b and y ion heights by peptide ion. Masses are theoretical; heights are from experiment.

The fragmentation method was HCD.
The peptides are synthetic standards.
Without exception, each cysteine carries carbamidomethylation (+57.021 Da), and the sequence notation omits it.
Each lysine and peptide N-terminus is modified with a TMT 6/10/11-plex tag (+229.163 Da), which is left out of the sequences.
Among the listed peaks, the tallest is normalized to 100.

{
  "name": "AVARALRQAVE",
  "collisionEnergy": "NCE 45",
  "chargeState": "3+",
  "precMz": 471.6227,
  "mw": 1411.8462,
  "mz": [148.0604,247.1288,301.2073,314.2106,349.7292,400.2757,406.2712,471.3128,484.3218,556.8304,602.3256,715.4097,786.4468,811.5352],
  "intensity": [55,16,58,28,12,73,23,30,100,5,5,8,20,7],
  "label": ["y1","y2","b1","b4 2+","b5 2+","b2","b6 2+","b3","b7 2+","y10 2+","y5","y6","y7","b6"]
}

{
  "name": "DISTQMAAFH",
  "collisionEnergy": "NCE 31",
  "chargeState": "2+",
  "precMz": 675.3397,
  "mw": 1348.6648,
  "mz": [156.0768,303.1452,345.1971,374.1823,445.2194,458.2812,545.3132,576.2599,646.3609,774.4195,905.4600,976.4971,1047.5342,1194.6027],
  "intensity": [100,38,6,12,5,6,6,2,7,31,18,26,40,18],
  "label": ["y1","y2","b1","y3","y4","b2","b3","y5","b4","b5","b6","b7","b8","b9"]
}

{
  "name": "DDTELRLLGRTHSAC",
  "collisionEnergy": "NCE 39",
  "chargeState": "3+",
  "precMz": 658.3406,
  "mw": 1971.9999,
  "mz": [179.0485,250.0856,337.1176,345.1971,460.2241,474.1765,480.2534,536.7955,561.2718,575.2242,585.8116,593.3375,621.8482,642.3537,690.3144,699.8987,731.3253,757.3988,788.3468,803.3984,814.9123,901.4308,1014.5150],
  "intensity": [100,17,5,48,96,12,23,5,41,3,4,9,7,51,81,3,4,22,14,9,8,21,16],
  "label": ["y1","y2","y3","b1","b2","y4","b6 2+","b7 2+","b3","y5","y10 2+","b8 2+","b9 2+","y11 2+","b4","b10 2+","y6","y13 2+","y7","b5","y14 2+","y8","y9"]
}

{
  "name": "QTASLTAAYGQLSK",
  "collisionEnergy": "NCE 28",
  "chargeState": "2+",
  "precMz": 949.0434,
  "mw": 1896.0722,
  "mz": [358.2288,376.2757,459.2765,463.3078,530.3136,576.3918,617.3456,730.4297,761.4719,831.4774,902.5145,924.5352,973.5516,995.5723,1066.6094,1136.6149,1167.6571,1438.8103],
  "intensity": [90,65,28,57,63,34,52,82,100,72,64,68,88,52,60,49,68,23],
  "label": ["b1","y1","b2","y2","b3","y3","b4","b5","y5","b6","b7","y6","b8","y7","y8","b9","y9","y12"]
}

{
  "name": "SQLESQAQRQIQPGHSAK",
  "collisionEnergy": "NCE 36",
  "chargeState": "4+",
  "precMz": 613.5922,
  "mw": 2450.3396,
  "mz": [317.2022,336.2055,364.7163,376.2757,413.2426,445.2608,447.3128,534.3448,558.3448,629.3411,640.0079,669.0186,669.7026,671.4038,687.3875,693.3704,728.4252,749.9124,774.4195,813.9417,825.4780,862.4681,882.9869,890.9788,902.4781,947.5082,973.5152],
  "intensity": [3,26,1,31,25,15,38,96,12,10,4,3,3,13,21,37,15,40,6,100,21,6,10,69,4,3,3],
  "label": ["b1","y4 2+","y5 2+","y1","y6 2+","b2","y2","y3","b3","b9 2+","b15 3+","b16 3+","y16 3+","y4","b4","b10 2+","y5","b11 2+","b5","b12 2+","y6","b13 2+","y14 2+","b14 2+","b6","y15 2+","b7"]
}

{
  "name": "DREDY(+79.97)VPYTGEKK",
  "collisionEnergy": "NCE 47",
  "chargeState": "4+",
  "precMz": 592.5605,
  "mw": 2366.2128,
  "mz": [251.1528,315.6741,345.1971,367.2704,373.1875,376.2757,460.3025,494.7024,501.2982,510.8263,544.2366,592.3580,592.7629,640.8843,675.0149,733.5336,745.3678,919.5977,988.3975,1020.6454,1087.4658],
  "intensity": [8,6,8,3,100,16,7,36,2,13,9,11,2,16,1,1,13,1,5,2,2],
  "label": ["b2 2+","b3 2+","b1","y2 2+","b4 2+","y1","y4 2+","b5 2+","b2","y5 2+","b6 2+","y6 2+","b7 2+","y7 2+","y12 3+","y2","b4","y4","b5","y5","b6"]
}

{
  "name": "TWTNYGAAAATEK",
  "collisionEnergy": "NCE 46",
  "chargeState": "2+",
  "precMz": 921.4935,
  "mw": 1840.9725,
  "mz": [331.2179,376.2757,505.3183,517.2972,606.3660,618.3448,677.4031,732.3878,748.4402,890.5145,895.4511,952.4726,1023.5097],
  "intensity": [100,56,14,31,16,26,14,35,8,4,9,16,9],
  "label": ["b1","y1","y2","b2","y3","b3","y4","b4","y5","y7","b5","b6","b7"]
}

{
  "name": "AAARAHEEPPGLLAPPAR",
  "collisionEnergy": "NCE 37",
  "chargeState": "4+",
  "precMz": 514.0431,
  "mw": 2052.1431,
  "mz": [175.1190,220.6344,246.1561,256.1530,301.2073,343.2088,355.8595,388.2104,404.2430,439.5685,440.2616,468.7643,494.8005,511.2987,533.2856,581.8120,624.3828,630.3383,658.8491,715.3911,771.9331,794.4883,807.4787,891.5411,936.5213,1065.5638],
  "intensity": [13,19,2,1,2,19,1,17,5,3,67,6,1,32,27,20,13,6,100,56,6,3,2,1,1,9],
  "label": ["y1","y4 2+","y2","y5 2+","b1","y3","b8 3+","b9 3+","b6 2+","b11 3+","y4","b7 2+","y10 2+","y5","b8 2+","b9 2+","y6","b10 2+","b11 2+","b12 2+","b13 2+","y8","b6","y9","b7","b8"]
}

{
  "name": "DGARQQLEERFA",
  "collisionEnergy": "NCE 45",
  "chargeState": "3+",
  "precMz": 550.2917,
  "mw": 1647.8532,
  "mz": [237.1234,315.1821,345.1971,379.2113,393.2245,402.2186,443.2406,473.2557,499.7827,522.2671,564.3040,628.8253,651.3097,652.8389,757.4154,764.3937,885.4740,892.4523,1020.5109],
  "intensity": [40,42,81,20,44,100,57,91,27,56,46,27,36,24,7,26,8,15,7],
  "label": ["y2","b4 2+","b1","b5 2+","y3","b2","b6 2+","b3","b7 2+","y4","b8 2+","b9 2+","y5","y11 2+","b5","y6","b6","y7","y8"]
}

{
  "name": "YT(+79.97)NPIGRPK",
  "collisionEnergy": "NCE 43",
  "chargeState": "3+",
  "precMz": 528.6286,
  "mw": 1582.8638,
  "mz": [237.1679,343.7292,376.2757,393.2336,400.2712,448.7976,473.3285,505.8191,686.4510,688.2905,799.5352,896.5879,1010.6309,1191.6449],
  "intensity": [11,6,26,16,2,30,100,18,6,8,2,8,2,2],
  "label": ["y2 2+","y4 2+","y1","b1","y5 2+","y6 2+","y2","y7 2+","y4","b3","y5","y6","y7","y8"]
}

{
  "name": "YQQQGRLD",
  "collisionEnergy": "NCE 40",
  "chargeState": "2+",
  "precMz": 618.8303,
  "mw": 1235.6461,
  "mz": [247.1288,393.2336,403.2299,460.2514,495.7696,521.2921,588.3100,649.3507,716.3686,777.4092,834.4307,844.4272],
  "intensity": [17,59,7,8,100,67,12,48,9,30,31,21],
  "label": ["y2","b1","y3","y4","b6 2+","b2","y5","b3","y6","b4","b5","y7"]
}

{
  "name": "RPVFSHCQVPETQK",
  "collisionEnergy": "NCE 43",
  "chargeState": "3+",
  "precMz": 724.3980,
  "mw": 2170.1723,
  "mz": [365.2341,376.2757,386.2713,408.7501,416.2423,477.2796,483.3241,504.3343,557.2949,582.3925,605.3820,621.3242,729.4609,734.4246,816.4929,831.4774,930.5458,953.5519,1113.5825],
  "intensity": [5,83,45,17,3,67,2,32,45,7,68,32,12,25,32,100,5,18,4],
  "label": ["b4 2+","y1","b1","b5 2+","y5 2+","b6 2+","b2","y2","b7 2+","b3","y3","b8 2+","b4","y4","b5","y5","y6","b6","b7"]
}

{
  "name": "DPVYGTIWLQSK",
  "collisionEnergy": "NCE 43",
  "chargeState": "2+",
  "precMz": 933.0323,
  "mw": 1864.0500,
  "mz": [345.1971,376.2757,442.2499,463.3078,541.3184,591.3663,704.3817,704.4504,761.4031,862.4508,890.5297,975.5349,1003.6138,1104.6615,1161.6141],
  "intensity": [100,20,19,25,21,20,7,11,12,24,14,10,4,3,7],
  "label": ["b1","y1","b2","y2","b3","y3","b4","y4","b5","b6","y5","b7","y6","y7","b8"]
}